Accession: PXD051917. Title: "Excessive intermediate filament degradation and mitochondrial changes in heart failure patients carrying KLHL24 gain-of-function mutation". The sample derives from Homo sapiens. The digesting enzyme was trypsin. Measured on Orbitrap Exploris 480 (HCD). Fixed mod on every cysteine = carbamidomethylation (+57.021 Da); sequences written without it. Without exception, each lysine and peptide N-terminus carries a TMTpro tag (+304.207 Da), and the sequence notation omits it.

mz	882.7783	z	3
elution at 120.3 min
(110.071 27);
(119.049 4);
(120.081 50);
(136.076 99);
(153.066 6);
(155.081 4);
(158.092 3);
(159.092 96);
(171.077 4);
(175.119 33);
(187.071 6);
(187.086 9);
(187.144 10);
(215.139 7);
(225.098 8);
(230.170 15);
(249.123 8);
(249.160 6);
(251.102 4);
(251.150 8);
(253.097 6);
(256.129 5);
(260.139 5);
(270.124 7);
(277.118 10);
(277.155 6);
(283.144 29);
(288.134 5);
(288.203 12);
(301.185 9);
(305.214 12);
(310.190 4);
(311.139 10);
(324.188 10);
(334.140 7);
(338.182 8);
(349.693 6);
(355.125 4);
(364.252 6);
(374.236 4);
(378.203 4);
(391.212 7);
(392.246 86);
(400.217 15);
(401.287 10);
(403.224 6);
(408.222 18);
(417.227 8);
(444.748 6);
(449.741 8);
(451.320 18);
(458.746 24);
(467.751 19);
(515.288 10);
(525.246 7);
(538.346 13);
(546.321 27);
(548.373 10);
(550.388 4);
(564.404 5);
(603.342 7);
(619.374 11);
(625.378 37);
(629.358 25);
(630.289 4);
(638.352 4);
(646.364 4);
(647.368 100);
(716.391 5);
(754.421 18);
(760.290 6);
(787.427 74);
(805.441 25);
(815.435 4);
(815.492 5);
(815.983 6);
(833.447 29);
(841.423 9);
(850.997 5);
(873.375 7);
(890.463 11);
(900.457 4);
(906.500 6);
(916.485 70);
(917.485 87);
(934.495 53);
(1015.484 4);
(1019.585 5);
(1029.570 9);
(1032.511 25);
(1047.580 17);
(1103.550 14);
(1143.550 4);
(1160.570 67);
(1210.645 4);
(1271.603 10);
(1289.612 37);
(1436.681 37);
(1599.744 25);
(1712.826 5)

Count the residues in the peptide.
20 residues.

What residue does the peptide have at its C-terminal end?
Arginine, symbol R.

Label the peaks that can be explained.
m/z 175.119: y1
m/z 288.203: y2
m/z 401.287: y3
m/z 538.346: y4
m/z 625.378: y5
m/z 754.421: y6
m/z 917.485: y7
m/z 1032.511: y8
m/z 1103.550: y9
m/z 1160.570: y10
m/z 1289.612: y11
m/z 1436.681: y12
m/z 1599.744: y13
m/z 1712.826: y14
m/z 392.246: b1
m/z 546.321: b3
m/z 647.368: b4
m/z 833.447: b5
m/z 934.495: b6
m/z 1047.580: b7
m/z 1210.645: b8
m/z 158.092: y1-NH3
m/z 900.457: y7-NH3
m/z 1015.484: y8-NH3
m/z 1143.550: y10-NH3
m/z 1271.603: y11-H2O
m/z 629.358: b4-H2O
m/z 815.435: b5-H2O
m/z 916.485: b6-H2O
m/z 1029.570: b7-H2O
m/z 364.252: a1
m/z 619.374: a4
m/z 906.500: a6
m/z 1019.585: a7
m/z 155.081: internal PG
m/z 187.071: internal EG
m/z 187.144: internal TI-CO
m/z 215.139: internal TI
m/z 225.098: internal SH
m/z 249.123: internal FE-CO
m/z 249.160: internal IY-CO
m/z 251.150: internal HL
m/z 256.129: internal PGT
m/z 260.139: internal TW-CO
m/z 270.124: internal TW-H2O
m/z 277.118: internal FE
m/z 277.155: internal IY
m/z 283.144: internal YF-CO
m/z 288.134: internal TW
m/z 311.139: internal YF
m/z 334.140: internal FEG
m/z 338.182: internal SHL
m/z 378.203: internal TIY
m/z 110.071: imm(H)
m/z 120.081: imm(F)
m/z 136.076: imm(Y)
m/z 159.092: imm(W)
m/z 305.214: cleaved tag

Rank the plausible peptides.
SPGTWTIYFEGADYESHLLR (secure)